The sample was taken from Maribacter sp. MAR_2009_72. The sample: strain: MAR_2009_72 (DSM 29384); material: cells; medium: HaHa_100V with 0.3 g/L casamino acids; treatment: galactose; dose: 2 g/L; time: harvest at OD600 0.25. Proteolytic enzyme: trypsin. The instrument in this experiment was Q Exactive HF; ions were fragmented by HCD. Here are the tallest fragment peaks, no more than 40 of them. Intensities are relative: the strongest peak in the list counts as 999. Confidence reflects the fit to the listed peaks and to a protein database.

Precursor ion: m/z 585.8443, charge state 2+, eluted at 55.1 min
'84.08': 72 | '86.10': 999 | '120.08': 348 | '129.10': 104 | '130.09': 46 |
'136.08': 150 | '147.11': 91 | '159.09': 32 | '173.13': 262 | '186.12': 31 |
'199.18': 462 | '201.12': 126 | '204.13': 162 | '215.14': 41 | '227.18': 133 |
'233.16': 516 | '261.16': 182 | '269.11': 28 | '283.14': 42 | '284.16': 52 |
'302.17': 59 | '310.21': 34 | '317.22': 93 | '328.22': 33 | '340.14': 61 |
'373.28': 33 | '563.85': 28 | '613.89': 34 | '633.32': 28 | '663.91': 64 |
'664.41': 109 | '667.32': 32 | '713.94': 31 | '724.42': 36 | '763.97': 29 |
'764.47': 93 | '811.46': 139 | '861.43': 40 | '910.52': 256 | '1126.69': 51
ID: FIVSSTYLLK (prob. 0.99)
Calculated mass: 1169.6696 Da | Intensity explained: 69% | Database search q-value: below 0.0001 | Neutral mass: 1169.674 Da | Residues whose order the peaks leave open: F1-I2, S5-Y7
Assignments: 84.08 is imm. K-NH3, 86.10 is imm. L/I, 120.08 is imm. F, 129.10 is y(1)-H2O, 130.09 is y(1)-NH3, 136.08 is imm. Y, 147.11 is y(1), 199.18 is LL-CO internal, 227.18 is LL internal, 233.16 is a(2), 261.16 is b(2), 373.28 is y(3), 724.42 is y(6), 811.46 is y(7), 910.52 is y(8)